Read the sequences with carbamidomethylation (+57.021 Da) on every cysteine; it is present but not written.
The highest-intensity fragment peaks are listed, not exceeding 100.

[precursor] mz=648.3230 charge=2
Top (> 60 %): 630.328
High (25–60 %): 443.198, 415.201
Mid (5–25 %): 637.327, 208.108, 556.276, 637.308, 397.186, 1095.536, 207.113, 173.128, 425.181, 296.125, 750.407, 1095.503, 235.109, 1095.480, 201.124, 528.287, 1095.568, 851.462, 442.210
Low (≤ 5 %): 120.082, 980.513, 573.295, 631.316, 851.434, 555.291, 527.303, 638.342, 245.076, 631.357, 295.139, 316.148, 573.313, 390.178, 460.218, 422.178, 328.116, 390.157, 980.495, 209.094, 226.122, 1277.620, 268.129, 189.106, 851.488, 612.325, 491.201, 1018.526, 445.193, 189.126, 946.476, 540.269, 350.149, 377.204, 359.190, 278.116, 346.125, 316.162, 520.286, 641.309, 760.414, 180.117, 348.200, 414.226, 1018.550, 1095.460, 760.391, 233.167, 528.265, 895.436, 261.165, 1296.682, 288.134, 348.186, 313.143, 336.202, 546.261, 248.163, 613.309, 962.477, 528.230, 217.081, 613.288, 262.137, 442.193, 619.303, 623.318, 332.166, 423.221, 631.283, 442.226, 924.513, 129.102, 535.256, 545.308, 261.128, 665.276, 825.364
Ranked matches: {"SLDETLPYETK": "99%"}
Molecular formula: C57H90N12O22
Monoisotopic mass: 1294.6293 Da
Mass error: +1.7 ppm
Cleavages seen: 8 of 10
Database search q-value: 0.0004
Measured neutral mass: 1294.631 Da
Matched peaks: y2 248.163, y3 377.204, y4 540.269, y5 637.327, y6 750.407, y7 851.462, y8 980.495, y9 1095.536, b2 201.124, b3 316.148, b4 445.193, y1-H2O 129.102, y3-H2O 359.190, y5-H2O 619.303, y8-H2O 962.477, b5-H2O 528.230, b6-H2O 641.309, a2 173.128

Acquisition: Species: Strongyloides stercoralis. enzyme=trypsin. The instrument in this experiment was TripleTOF 5600.